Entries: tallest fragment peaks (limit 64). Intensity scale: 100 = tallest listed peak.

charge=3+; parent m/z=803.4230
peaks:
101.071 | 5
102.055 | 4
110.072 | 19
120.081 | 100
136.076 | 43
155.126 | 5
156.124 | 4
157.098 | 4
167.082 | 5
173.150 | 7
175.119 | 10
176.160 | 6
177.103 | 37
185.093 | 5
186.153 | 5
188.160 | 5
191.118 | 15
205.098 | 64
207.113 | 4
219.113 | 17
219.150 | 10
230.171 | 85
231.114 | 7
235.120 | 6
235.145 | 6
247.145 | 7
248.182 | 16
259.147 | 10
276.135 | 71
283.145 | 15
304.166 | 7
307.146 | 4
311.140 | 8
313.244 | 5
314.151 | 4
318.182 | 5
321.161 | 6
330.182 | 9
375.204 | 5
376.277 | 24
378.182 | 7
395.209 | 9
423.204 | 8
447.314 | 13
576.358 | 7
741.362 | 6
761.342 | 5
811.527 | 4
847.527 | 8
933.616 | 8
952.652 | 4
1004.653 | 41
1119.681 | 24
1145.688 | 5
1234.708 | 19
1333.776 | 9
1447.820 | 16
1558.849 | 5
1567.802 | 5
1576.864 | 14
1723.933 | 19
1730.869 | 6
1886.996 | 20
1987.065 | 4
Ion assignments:
376.277 y1+
447.314 y2+
576.358 y3+
933.616 y4+
1004.653 y5+
1119.681 y6+
1234.708 y7+
1333.776 y8+
1447.820 y9+
1576.864 y10+
1723.933 y11+
1886.996 y12+
205.098 b2+
276.135 b3+
423.204 b4+
1558.849 y10-H2O+
177.103 a2+
395.209 a4+
191.118 FA-CO internal
219.113 FA internal
219.150 FV-CO internal
247.145 FV internal
283.145 YF-CO internal
311.140 YF internal
318.182 AFV internal
102.055 imm E
120.081 imm F
136.076 imm Y
230.171 cleaved tag
Peptide: GFAFVYFENVDDAK[+229.1629]EAK[+229.1629] (confidence 0.99)
Mods: a TMT 6/10/11-plex tag on K14 and a TMT 6/10/11-plex tag on K17
Elemental formula: C107[13C]8H168N22[15N]2O32
Monoisotopic mass: 2407.2466 Da
Intensity explained: 76%
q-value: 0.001
Protein match: Transformer-2 protein homolog beta (TRA2B, P62995)
Protein positions: 160-176
Species: Homo sapiens
Observed mass: 2407.247 Da
Residues whose order the peaks leave open: G1-F2

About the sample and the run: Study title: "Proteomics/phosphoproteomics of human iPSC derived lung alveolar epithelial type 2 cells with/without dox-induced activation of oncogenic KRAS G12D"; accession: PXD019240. The material is from Homo sapiens. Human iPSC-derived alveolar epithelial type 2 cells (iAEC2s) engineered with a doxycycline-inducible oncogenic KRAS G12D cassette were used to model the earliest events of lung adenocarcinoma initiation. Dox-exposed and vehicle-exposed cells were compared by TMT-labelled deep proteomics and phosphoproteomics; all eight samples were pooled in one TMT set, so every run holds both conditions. Sample details: strain: iPSC line with NKX2-1 GFP and SFTPC tdTomato reporters; material: iPSC-derived alveolar epithelial type 2 cells; genotype: doxycycline-inducible KRAS G12D in AAVS1; extract: whole proteome; tmt mix: doxycycline vs vehicle. Enzyme: trypsin. Measured on Q Exactive HF-X. Charge deconvolution was applied to those fragments whose charge was readable.